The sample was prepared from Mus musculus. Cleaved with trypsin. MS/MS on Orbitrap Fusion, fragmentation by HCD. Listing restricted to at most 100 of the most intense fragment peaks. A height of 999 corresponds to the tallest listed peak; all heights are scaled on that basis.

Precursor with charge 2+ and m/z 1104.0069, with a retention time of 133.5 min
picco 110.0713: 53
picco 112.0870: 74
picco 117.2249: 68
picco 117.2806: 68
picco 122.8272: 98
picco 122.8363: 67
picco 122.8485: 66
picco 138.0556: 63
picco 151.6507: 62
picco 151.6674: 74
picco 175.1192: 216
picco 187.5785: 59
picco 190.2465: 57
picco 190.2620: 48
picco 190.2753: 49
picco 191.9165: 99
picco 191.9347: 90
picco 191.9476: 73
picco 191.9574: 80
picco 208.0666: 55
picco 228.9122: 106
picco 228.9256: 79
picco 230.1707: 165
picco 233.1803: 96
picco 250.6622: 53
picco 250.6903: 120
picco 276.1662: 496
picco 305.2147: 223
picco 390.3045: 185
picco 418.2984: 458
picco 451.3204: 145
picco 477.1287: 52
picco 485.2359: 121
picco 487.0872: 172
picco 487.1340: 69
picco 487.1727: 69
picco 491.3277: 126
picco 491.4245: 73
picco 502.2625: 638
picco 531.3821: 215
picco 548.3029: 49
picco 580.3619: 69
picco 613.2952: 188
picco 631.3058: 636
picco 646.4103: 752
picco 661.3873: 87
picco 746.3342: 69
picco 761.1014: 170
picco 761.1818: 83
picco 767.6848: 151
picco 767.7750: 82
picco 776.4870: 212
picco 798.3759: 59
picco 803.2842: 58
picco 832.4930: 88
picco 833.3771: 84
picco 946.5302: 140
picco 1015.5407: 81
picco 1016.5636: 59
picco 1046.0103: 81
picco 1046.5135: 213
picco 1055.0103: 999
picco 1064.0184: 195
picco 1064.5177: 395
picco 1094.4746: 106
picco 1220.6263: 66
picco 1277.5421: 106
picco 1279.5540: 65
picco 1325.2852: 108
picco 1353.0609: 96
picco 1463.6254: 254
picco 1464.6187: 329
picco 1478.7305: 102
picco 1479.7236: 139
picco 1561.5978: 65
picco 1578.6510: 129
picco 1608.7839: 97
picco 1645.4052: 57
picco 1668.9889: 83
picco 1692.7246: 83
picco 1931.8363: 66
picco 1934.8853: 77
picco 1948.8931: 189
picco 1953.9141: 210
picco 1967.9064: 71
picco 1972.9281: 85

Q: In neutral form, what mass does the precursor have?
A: Taking the proton mass 1.00728 off the m/z and then multiplying by 2 gives 2205.999 Da.

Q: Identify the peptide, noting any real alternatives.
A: [+304.2071]-LLDWNS[+79.9663]FNSDEPETR [98%]

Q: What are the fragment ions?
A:
112.09,imm. R-NH3
175.12,y1
276.17,y2
305.21,cleaved tag
390.30,a1
418.30,b1
485.24,y4-NH3
502.26,y4
531.38,b2
613.30,y5-H2O
631.31,y5
646.41,b3
746.33,y6
832.49,b4
946.53,b5
1055.01,precursor-H3PO4 2+
1094.47,y9
1277.54,y11-H3PO4
1463.63,y12-H3PO4
1464.62,y12-H3PO4 isotope
1478.73,b10-H3PO4
1479.72,b10-H3PO4 isotope
1561.60,y12
1578.65,y13-H3PO4
1931.84,b13

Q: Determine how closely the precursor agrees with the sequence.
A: The theoretical m/z is 1104.0025, which gives an error of +4.0 ppm.

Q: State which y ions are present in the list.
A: y1, y2, y4, y5, y6, y9 and y12.

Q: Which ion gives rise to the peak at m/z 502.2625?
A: The ion at m/z 502.2625 is y4, corresponding to the last 4 residues (PETR), charge 1+.